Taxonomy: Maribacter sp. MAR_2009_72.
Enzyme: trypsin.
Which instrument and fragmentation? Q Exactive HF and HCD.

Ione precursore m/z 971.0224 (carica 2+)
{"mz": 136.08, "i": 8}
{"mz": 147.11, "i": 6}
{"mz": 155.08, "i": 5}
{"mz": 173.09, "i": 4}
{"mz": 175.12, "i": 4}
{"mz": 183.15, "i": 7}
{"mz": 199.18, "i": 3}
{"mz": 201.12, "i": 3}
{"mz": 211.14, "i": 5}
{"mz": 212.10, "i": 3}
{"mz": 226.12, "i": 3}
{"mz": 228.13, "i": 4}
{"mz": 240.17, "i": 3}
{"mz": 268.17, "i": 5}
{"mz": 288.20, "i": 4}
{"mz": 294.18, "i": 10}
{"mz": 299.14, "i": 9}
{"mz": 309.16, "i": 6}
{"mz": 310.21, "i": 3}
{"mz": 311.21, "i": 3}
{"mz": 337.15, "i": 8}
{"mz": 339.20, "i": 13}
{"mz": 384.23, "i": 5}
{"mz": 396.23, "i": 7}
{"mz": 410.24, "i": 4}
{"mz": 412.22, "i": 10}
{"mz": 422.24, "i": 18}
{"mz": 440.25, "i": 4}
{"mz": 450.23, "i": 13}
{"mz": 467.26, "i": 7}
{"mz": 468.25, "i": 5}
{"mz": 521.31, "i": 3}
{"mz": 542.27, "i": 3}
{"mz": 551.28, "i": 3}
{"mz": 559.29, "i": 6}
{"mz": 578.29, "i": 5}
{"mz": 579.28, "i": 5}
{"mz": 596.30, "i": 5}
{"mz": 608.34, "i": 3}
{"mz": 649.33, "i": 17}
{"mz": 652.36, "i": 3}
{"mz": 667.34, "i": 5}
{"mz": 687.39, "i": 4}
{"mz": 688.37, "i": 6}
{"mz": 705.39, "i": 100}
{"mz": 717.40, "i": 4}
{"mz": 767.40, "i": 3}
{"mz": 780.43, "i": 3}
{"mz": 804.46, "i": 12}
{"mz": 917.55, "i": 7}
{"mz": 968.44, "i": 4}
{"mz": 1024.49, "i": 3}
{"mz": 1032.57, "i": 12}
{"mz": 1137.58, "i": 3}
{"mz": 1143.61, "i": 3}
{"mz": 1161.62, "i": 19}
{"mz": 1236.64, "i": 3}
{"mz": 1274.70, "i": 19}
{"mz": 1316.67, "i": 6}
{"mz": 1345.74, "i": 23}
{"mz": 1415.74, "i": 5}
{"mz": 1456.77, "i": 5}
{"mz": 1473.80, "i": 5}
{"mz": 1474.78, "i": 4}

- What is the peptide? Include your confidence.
    EAGPLQALEDLVPSNIFK (confidence 99%)

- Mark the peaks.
  - 705.39: y6
- 1345.74: y12
- 1161.62: y10
- 1274.70: y11
- 649.33: b7-H2O
- 450.23: b5-H2O
- 339.20: PLQ internal
- 1032.57: y9
- 804.46: y7
- 412.22: PSNI internal
- 294.18: y2
- 299.14: PSN internal
- 337.15: b4-H2O
- 917.55: y8
- 183.15: PL-CO internal
- 396.23: GPLQ internal
- 688.37: y6-NH3
- 147.11: y1
- 1316.67: b13-NH3
- 559.29: PSNIF internal
- 155.08: GP internal
- 1456.77: y13-NH3
- 578.29: b6-H2O
- 1473.80: y13
- 268.17: GPL internal
- 596.30: b6
- 211.14: PL internal
- 468.25: b5
- 667.34: b7
- 410.24: PLQA internal
- 440.25: a5
- 687.39: y6-H2O
- 173.09: a2
- 228.13: NI internal
- 780.43: b8
- 226.12: AGP internal
- 1137.58: b11
- 608.34: y5
- 1236.64: b12
- 310.21: LVP internal
- 521.31: y4
- 652.36: PLQALE internal
- 1143.61: y10-H2O
- 1024.49: b10

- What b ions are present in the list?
  b5, b6, b7, b8, b10, b11 and b12.

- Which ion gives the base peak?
  The ion observed at m/z 705.39 is y6. It represents the last 6 residues (PSNIFK), charge 1+.

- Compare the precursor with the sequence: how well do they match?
  The error is +2.4 ppm, given a calculated m/z of 971.0200.

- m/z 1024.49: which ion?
  m/z 1024.49 corresponds to b10, i.e. the first 10 residues (EAGPLQALED), charge 1+.